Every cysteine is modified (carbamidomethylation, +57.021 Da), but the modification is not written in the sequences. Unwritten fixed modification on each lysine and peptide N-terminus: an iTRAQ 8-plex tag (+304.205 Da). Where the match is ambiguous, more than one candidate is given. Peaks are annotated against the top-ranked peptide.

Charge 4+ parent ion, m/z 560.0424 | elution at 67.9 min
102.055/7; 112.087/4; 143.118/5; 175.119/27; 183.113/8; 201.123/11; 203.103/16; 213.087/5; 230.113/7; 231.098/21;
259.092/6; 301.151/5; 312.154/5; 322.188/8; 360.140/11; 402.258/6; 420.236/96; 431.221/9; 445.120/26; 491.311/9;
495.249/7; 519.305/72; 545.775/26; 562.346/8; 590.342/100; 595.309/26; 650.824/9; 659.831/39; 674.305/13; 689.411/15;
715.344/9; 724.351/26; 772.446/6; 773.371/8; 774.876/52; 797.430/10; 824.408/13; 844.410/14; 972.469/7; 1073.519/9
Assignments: 102.055 (immonium E), 112.087 (immonium R-NH3), 175.119 (y(1)), 183.113 (internal VT-H2O), 201.123 (internal VT), 203.103 (internal TE-CO), 213.087 (internal TE-H2O), 230.113 (internal TQ), 231.098 (internal TE), 259.092 (internal EE), 301.151 (internal TQA), 360.140 (internal TEE), 402.258 (y(3)), 420.236 (b(1)), 431.221 (y(7)^2), 491.311 (a(2)), 495.249 (y(8)^2), 519.305 (b(2)), 545.775 (y(9)^2), 562.346 (a(3)), 590.342 (b(3)), 595.309 (y(10)^2), 650.824 (y(11)-H2O^2), 659.831 (y(11)^2), 674.305 (y(5)-NH3), 689.411 (b(4)), 715.344 (y(12)-H2O^2), 724.351 (y(12)^2), 772.446 (b(5)-H2O), 773.371 (y(6)-NH3), 774.876 (y(13)^2), 824.408 (y(14)^2), 844.410 (y(7)-NH3), 972.469 (y(8)-NH3), 1073.519 (y(9)-NH3)
Proposed peptide: DVAVTEEVTQAVCEARR
Confidence: 99%
Other possibilities: -
Modified residues: only the fixed ones; Elemental formula: C85[13C]7H157N28[15N]O33S; Precursor mass error: -0.9 ppm; Intensity explained: 93%; Backbone bonds with an ion: 12 of 16; Protein: Filamin binding LIM protein 1 (Fblim1, A0ABK0LP70); Stretches of unproven order: A11-E14, A15-R16

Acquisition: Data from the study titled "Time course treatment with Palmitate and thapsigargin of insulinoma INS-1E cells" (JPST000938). Sample: Rattus rattus. The sample: material: INS-1E insulinoma cells; strain: INS-1E. The proteins were cleaved with trypsin. Fragmentation was carried out by HCD, with LTQ Orbitrap Velos as the instrument.